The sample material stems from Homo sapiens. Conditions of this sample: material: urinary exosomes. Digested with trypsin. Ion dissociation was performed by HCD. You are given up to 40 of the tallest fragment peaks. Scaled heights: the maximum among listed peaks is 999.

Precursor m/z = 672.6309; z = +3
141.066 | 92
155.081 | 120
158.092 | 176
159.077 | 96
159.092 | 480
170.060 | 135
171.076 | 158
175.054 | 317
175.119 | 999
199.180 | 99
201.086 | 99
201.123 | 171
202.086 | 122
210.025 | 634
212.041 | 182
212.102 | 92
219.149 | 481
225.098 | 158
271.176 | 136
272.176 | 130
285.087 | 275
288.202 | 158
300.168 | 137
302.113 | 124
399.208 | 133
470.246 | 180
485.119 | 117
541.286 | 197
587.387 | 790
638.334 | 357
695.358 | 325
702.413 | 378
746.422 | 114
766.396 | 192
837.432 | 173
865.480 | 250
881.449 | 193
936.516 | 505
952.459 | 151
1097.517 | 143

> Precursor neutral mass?
Taking the proton mass 1.00728 off the m/z and then multiplying by 3 gives 2014.871 Da.

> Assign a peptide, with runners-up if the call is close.
WDFGDGSAEVDAAGPAASHR
Chance of being right: 0.99

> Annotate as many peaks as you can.
- 158.092: y1-NH3
- 159.092: imm. W
- 175.119: y1
- 302.113: b2
- 399.208: y3
- 470.246: y4
- 541.286: y5
- 638.334: y6
- 695.358: y7
- 766.396: y8
- 837.432: y9
- 952.459: y10

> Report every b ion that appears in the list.
b2.

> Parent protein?
Polycystin-1 (PKD1, P98161), residues 305 to 324.

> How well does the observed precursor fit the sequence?
m/z (calc) = 672.6329; error = -3.0 ppm.

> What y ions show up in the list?
y1, y3, y4, y5, y6, y7, y8, y9 and y10.